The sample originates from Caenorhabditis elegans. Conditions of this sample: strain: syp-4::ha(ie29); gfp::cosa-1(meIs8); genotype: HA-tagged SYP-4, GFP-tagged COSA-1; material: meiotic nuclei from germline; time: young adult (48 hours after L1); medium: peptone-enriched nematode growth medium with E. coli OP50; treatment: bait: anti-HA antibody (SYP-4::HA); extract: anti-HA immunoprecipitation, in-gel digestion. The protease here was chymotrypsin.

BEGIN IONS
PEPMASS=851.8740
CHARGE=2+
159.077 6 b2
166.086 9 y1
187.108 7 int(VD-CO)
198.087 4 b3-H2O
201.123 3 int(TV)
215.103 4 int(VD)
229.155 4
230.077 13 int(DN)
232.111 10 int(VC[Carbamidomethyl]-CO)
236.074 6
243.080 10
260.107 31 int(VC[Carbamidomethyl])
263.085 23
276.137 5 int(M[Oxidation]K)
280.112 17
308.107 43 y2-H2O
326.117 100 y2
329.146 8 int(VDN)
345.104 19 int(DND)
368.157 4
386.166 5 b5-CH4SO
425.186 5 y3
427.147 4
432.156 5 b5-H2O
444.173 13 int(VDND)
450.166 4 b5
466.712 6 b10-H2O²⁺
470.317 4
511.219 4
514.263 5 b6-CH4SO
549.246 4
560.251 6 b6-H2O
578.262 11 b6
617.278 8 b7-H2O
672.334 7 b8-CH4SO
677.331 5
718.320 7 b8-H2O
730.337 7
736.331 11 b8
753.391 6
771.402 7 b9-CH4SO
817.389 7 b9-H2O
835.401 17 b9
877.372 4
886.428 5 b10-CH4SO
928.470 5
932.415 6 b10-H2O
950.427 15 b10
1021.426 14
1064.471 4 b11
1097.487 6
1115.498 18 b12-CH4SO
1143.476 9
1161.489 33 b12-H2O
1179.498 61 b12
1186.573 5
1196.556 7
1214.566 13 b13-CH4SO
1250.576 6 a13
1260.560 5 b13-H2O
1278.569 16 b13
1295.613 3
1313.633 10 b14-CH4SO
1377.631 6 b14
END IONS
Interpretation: GTGSM[Oxidation]KGTVDNDVVC[Carbamidomethyl]F
Confidence: 99%
Mods: oxidation on M5 and carbamidomethylation on C15 | Monoisotopic mass: 1701.7338 Da | Share of listed intensity explained: 80% | Bond coverage: 11 of 15 | Species: Caenorhabditis elegans | Stretches of unproven order: G1-T2, G3-M5, G7-T8